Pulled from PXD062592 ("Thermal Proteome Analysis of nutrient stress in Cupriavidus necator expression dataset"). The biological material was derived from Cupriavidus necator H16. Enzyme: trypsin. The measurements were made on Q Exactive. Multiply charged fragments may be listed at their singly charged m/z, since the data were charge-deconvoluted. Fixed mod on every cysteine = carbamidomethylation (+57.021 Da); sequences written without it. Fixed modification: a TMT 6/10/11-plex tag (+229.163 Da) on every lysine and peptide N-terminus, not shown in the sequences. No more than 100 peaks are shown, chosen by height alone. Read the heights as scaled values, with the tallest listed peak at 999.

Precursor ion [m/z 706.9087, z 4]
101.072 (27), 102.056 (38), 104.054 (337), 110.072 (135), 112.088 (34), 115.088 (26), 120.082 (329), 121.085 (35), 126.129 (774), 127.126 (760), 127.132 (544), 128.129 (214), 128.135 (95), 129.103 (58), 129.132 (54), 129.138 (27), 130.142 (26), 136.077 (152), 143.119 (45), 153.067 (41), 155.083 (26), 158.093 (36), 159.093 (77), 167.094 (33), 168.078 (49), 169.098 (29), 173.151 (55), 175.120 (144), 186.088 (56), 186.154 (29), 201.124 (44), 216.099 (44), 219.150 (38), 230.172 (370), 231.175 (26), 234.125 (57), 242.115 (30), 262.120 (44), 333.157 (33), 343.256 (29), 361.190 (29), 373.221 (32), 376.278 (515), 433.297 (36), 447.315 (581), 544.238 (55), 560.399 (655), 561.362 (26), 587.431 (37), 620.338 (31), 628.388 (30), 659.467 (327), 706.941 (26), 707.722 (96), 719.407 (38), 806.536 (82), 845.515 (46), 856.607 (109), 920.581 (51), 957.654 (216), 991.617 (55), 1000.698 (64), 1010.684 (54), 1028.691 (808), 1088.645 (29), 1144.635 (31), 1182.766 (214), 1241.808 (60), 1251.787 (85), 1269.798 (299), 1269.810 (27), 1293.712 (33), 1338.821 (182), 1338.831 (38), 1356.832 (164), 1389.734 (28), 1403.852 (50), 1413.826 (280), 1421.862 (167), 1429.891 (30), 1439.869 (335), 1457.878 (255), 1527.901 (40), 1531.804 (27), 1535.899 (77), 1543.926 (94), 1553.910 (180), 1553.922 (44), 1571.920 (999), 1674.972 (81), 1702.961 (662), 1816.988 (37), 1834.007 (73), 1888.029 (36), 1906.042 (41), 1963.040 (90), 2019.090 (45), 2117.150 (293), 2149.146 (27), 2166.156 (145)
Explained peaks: y1 (376.28), y2 (447.32), y3 (560.40), y4 (659.47), y5 (806.54), y6 (920.58), y7 (991.62), b1 (587.43), b4 (856.61), b5 (957.65), b6 (1028.69), b8 (1182.77), b9 (1269.80), b10 (1356.83), b11 (1457.88), b12 (1571.92), b13 (1702.96), b14 (1834.01), b16 (2019.09), b17 (2166.16), b6-H2O (1010.68), b9-H2O (1251.79), b10-H2O (1338.82), b11-H2O (1439.87), b12-H2O (1553.91), b14-NH3 (1816.99), b15-NH3 (1888.03), b17-NH3 (2149.15), a6 (1000.70), a9 (1241.81), a11 (1429.89), a12 (1543.93), a13 (1674.97), internal PG (155.08), internal AN-CO (158.09), internal AP (169.10), internal AN (186.09), internal VT (201.12), internal TN (216.10), internal NF-CO (234.13), internal PGS (242.12), internal NF (262.12), internal ANF (333.16), internal NFV (361.19), internal PGSSTN (544.24), immonium M (104.05), immonium F (120.08), intact tag (230.17), tag reporter (126.13), tag reporter (127.13), tag reporter (127.13), tag reporter (128.13), tag reporter (128.14), tag reporter (129.13), tag reporter (129.14), tag reporter (130.14), immonium F isotope (121.09), intact tag isotope (231.18)
Proposed sequence: KIGVTAPGSSTNMMANFVLAK
Certainty: very high, 99%
Modified residues: only the fixed ones | Formula: C117[13C]12H217N28[15N]3O34S2 | Calculated mass: 2823.5959 Da | Precursor error: +3.5 ppm | Backbone bonds with an ion: 17 of 20 | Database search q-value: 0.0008 | Source protein: ABC-type transporter, periplasmic component (H16_A2383, Q0K943) | Residues: 143-163 | Organism: Cupriavidus necator